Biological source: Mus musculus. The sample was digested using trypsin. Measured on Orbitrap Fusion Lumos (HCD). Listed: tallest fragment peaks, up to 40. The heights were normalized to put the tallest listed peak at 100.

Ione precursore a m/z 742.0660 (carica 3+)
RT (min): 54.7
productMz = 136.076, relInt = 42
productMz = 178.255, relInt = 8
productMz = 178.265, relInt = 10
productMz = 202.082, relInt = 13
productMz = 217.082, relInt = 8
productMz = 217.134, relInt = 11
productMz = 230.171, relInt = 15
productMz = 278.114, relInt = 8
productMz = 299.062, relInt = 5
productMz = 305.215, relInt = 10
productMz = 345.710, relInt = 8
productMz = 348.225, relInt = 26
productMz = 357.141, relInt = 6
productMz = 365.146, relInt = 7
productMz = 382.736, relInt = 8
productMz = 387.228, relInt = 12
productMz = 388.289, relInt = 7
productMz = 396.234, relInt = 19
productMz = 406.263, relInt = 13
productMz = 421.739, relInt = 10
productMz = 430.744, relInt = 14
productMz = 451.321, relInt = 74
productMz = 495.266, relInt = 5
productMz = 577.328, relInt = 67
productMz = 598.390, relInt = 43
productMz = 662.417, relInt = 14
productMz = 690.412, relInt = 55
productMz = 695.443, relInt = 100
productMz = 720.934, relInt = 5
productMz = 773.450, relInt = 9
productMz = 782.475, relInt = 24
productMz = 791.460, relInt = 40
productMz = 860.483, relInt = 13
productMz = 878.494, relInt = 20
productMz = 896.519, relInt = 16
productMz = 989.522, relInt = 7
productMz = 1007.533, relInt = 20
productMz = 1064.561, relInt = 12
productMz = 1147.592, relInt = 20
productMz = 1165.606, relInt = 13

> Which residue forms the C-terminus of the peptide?
Residue: lysine (K).

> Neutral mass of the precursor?
2223.176 Da, obtained as 3 × (m/z − 1.00728).

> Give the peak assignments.
451.321: y1, 598.390: y2, 695.443: y3, 348.225: y3++, 782.475: y4, 896.519: y5, 406.263: b1, 577.328: b3, 690.412: b4, 791.460: b5, 878.494: b6, 1007.533: b7, 1064.561: b8, 1165.606: b9, 382.736: y4-H2O++, 773.450: b5-H2O, 860.483: b6-H2O, 989.522: b7-H2O, 1147.592: b9-H2O, 662.417: a4, 202.082: internal-NS, 217.082: internal-SE, 278.114: internal-YN, 365.146: internal-YNS, 136.076: imm Y, 305.215: cleaved tag

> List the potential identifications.
(+304.21)-TGNITSEGTYNSPFK(+304.21)
Reliability: very high, 99%
Also possible: -

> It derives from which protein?
Peroxisomal acyl-coenzyme A oxidase 3 (Acox3, Q9EPL9), residues 277 to 291.

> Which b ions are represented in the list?
b1, b3, b4, b5, b6, b7, b8 and b9.